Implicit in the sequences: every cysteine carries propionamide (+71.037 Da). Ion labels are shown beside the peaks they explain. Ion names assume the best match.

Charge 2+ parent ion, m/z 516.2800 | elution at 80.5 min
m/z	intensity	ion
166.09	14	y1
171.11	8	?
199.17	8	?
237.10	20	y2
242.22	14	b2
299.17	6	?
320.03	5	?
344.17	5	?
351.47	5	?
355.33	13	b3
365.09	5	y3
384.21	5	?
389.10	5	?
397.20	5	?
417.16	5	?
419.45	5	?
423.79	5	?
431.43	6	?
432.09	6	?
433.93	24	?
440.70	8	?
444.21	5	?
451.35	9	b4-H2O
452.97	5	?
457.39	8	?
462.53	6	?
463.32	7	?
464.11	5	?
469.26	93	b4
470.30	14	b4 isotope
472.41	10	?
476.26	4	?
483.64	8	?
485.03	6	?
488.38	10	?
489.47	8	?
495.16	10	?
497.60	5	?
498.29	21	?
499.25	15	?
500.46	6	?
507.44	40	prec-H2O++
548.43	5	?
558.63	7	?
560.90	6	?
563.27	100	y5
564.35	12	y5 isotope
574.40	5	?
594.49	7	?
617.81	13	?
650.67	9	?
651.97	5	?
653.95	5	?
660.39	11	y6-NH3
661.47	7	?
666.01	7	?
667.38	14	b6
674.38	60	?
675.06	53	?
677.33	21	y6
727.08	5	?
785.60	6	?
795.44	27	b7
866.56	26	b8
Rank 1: LQLNPTQAF
P(correct): 0.99
Elemental formula: C47H74N12O14; Calculated mass: 1030.5447 Da; Explained intensity: 49%; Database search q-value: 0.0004; Order not shown by the fragments: L1-Q2, P5-T6

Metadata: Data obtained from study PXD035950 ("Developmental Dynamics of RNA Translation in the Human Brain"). Sample origin: Homo sapiens. The sample: material: neurons. The digestion used trypsin. Mass spectrometer LTQ Orbitrap Velos, fragmentation CID. Expect fragment mass errors of up to 0.5 m/z.